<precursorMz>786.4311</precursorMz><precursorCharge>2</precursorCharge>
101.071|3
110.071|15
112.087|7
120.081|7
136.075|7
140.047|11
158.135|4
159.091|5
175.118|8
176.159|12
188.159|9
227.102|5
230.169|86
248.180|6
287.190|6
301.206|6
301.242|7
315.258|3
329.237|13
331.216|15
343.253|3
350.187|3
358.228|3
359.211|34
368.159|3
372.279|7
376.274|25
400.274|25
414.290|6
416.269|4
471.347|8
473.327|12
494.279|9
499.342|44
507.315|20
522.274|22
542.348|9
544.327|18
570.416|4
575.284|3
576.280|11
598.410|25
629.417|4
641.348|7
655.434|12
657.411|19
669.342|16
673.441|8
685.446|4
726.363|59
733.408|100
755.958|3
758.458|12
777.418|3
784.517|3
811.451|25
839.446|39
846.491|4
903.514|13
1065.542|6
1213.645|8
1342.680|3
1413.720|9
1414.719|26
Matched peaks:
120.081 → F immonium
136.075 → Y immonium
227.102 → int. PE
230.169 → intact tag
331.216 → a1
359.211 → b1
368.159 → int. YFG
376.274 → y1
494.279 → a2
507.315 → y2
522.274 → b2
641.348 → a3
669.342 → b3
726.363 → b4
733.408 → y4
777.418 → precursor-18(2+)
811.451 → a5
839.446 → b5
846.491 → y5
903.514 → y6
1065.542 → b7
1213.645 → y8
Peptide matches:
1. (+229.16)-EYFGIPEMK(+229.16) (99%)
Mods: a TMT 6/10/11-plex tag on the N-terminus and a TMT 6/10/11-plex tag on K9
Formula: C68[13C]8H116N12[15N]2O19S
Share of listed intensity explained: 56%
Bond coverage: 7 of 8
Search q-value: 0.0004
Protein match: Membrane insertase YidC/Oxa/ALB C-terminal domain-containing protein (NEMVEDRAFT_v1g33386, A7RMF7)
Residues: 241-249
Neutral mass: 1570.848 Da

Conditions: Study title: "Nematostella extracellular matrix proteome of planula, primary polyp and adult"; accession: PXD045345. The sample comes from Nematostella vectensis. Enzyme: trypsin. MS/MS acquired on Q Exactive.